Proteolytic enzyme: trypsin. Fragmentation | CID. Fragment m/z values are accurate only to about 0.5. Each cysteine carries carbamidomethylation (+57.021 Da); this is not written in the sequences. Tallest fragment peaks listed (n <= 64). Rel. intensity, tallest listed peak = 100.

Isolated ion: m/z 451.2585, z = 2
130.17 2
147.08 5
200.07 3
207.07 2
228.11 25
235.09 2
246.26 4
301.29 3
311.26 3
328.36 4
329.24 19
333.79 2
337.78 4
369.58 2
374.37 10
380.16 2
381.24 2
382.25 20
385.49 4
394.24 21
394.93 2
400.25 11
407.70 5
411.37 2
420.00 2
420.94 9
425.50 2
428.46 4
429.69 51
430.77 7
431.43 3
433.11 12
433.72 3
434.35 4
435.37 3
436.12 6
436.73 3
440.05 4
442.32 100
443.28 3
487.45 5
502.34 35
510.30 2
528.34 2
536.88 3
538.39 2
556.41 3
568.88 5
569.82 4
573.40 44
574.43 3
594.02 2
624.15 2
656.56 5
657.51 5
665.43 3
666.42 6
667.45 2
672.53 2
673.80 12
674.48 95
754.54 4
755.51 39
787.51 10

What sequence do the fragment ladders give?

Charge 2+ and m/z 451.2585 put the neutral mass of the precursor at 900.502 Da.

Beginning at water plus a proton (19.018), read the y ions from the C-terminus:
y1 147.08: +128.06 = K/Q
y2 246.26: +99.18 = V
y3 374.37: +128.11 = K/Q
y4 502.34: +127.97 = K/Q
y5 573.40: +71.06 = A
y6 674.48: +101.08 = T
y7 787.51: +113.03 = L/I
Step from the final y ion to the whole peptide (MH+): 114.00 = tentatively N, or G + G

b ions, from the N-terminus, starting at a proton (1.007):
b2 228.11: +227.10 = a gap, perhaps A + R, or K/Q + V, or L/I + N
b3 329.24: +101.13 = T
b4 400.25: +71.01 = A
b5 528.34: +128.09 = K/Q
b7 755.51: +227.17 = a gap, perhaps A + R, or K/Q + V, or L/I + N
(MH+ - H2O) less the final b ion: 127.99 = K/Q

These singly charged ions give only part of the sequence: [114.00]LTA(K/Q)(K/Q)V(K/Q). I and L are not distinguished.

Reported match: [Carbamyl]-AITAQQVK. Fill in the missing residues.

114.00: [Carbamyl]-A, 114.043 by calculation
Its calculated mass is 900.503 Da, and the precursor gives 900.502.

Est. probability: 85%
Peak assignments:
y1 147.08
y2 246.26
y3 374.37
y4 502.34
y5 573.40
y6 674.48
y6²⁺ 337.78
y7 787.51
y7²⁺ 394.24
b2 228.11
b3 329.24
b4 400.25
b5 528.34
b7 755.51
y1-NH3 130.17
y5-NH3 556.41
b3-H2O 311.26
b4-H2O 382.25
b5-H2O 510.30
a3 301.29
precursor-H2O²⁺ 442.32
y5 isotope 574.43